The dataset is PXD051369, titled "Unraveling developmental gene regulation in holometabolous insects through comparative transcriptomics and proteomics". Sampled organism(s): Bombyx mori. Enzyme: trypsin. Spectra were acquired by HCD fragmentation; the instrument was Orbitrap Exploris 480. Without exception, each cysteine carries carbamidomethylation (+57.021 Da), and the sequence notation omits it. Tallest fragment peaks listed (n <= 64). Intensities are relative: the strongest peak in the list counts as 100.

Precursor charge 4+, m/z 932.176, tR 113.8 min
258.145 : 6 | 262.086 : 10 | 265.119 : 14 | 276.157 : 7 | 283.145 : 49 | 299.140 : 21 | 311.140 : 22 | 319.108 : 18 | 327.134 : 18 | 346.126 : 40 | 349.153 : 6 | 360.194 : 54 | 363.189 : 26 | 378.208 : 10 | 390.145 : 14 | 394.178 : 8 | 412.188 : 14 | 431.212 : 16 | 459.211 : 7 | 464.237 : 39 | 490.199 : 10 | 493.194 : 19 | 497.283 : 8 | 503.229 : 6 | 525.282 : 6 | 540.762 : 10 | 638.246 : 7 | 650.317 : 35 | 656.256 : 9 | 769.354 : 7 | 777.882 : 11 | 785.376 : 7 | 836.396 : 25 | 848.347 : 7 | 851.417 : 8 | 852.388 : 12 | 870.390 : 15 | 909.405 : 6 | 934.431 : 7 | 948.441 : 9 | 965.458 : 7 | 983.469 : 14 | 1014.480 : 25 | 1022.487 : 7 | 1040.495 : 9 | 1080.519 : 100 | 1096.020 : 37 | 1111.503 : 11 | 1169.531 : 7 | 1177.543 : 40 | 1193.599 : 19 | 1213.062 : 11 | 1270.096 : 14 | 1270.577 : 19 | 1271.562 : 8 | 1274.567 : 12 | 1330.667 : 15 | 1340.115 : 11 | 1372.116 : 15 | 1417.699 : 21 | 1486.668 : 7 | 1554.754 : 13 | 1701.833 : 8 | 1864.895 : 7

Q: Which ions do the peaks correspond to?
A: 276.157 y2 +EK; 363.189 y3 +S; 464.237 y4 +T; 650.317 y5 +W; 836.396 y6 +W; 1080.519 y8 +PF; 540.762 y8²⁺; 1193.599 y9 +L; 1330.667 y10 +H; 1417.699 y11 +S; 1554.754 y12 +H; 777.882 y12²⁺; 1701.833 y13 +F; 851.417 y13²⁺; 1864.895 y14 +Y; 1014.480 y15²⁺ +Y; 1096.020 y16²⁺ +Y; 1177.543 y17²⁺ +Y; 1213.062 y18²⁺ +A; 1270.096 y19²⁺ +N; 378.208 b3 +LTY; 870.390 b7; 983.469 b8 +I; 1040.495 b9 +G; 1372.116 b22²⁺; 258.145 y2-H2O; 360.194 b3-H2O; 852.388 b7-H2O; 965.458 b8-H2O; 1022.487 b9-H2O; 1169.531 b10-H2O; 262.086 internal M[Oxidation]N; 265.119 internal TY; 283.145 internal YF-CO; 299.140 internal YY-CO; 311.140 internal YF; 319.108 internal GM[Oxidation]N; 327.134 internal YY; 346.126 internal TED; 349.153 internal NAY; 390.145 internal GM[Oxidation]NA; 394.178 internal TYF-H2O; 412.188 internal TYF; 431.212 internal PFW; 459.211 internal TEDI; 490.199 internal YYY; 493.194 internal FTED

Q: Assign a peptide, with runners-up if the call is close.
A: LTYFTEDIGM[Oxidation]NAYYYYFHSHLPFWWTSEK [almost certain]

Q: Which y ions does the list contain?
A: y2, y3, y4, y5, y6, y8, y9, y10, y11, y12, y13, y14, y15, y16, y17, y18 and y19.